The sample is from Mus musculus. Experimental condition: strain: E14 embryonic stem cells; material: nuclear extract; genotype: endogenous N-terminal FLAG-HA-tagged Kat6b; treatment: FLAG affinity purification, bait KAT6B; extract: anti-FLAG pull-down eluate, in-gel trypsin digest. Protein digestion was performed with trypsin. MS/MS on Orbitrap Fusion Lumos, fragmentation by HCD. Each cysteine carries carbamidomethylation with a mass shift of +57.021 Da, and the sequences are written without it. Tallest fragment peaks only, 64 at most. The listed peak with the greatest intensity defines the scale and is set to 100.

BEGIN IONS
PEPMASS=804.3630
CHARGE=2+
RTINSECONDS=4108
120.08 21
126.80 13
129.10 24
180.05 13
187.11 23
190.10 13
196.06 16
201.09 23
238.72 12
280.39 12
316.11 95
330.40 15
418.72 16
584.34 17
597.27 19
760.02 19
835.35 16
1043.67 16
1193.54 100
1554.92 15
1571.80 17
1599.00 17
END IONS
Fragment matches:
120.08 → immonium F
201.09 → b(2)
316.11 → b(3)
597.27 → y(10)++
1193.54 → y(10)
Leading candidate: AEDVPETAQEDFTR
How sure: about even, 60%